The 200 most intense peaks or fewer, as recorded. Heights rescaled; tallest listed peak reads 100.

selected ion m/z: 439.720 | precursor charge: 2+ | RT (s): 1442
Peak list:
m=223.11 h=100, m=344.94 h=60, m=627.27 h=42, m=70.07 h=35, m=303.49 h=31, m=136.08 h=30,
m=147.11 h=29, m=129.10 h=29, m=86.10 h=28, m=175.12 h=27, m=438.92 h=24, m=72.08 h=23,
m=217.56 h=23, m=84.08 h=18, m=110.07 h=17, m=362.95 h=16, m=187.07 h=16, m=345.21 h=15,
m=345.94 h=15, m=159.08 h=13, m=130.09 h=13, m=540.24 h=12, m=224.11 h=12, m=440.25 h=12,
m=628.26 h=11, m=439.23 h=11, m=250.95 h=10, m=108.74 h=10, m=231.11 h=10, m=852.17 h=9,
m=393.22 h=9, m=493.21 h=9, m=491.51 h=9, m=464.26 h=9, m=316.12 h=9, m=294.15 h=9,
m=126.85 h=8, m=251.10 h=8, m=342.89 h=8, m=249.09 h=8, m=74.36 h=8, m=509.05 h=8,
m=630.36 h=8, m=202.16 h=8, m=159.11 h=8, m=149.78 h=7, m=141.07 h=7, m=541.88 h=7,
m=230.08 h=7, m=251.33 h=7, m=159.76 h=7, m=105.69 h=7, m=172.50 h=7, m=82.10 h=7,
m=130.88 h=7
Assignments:
* 72.08 = immonium V
* 84.08 = immonium K-NH3
* 129.10 = y1-H2O
* 130.09 = y1-NH3
* 147.11 = y1
* 159.08 = a2
* 187.07 = b2
* 294.15 = y2
* 316.12 = b3
* 393.22 = y3
* 464.26 = y4
Peptide: ADEVAVM[+15.9949]K
Match probability: 99%
Not ruled out: none
PTMs: oxidation on M7 | Elemental formula: C36H63N9O14S | Calculated monoisotopic mass: 877.4215 Da | Intensity explained: 20% | Backbone bonds with an ion: 6 of 7 | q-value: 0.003 | Residues whose order the peaks leave open: A1-D2

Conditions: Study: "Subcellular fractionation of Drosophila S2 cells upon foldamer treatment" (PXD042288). Organism(s): Drosophila melanogaster. Sample details: material: cultured cells; medium: Schneider's Drosophila medium; time: 48 h. Proteins were digested with trypsin. MS2 spectra: HCD, acquired on Q Exactive HF.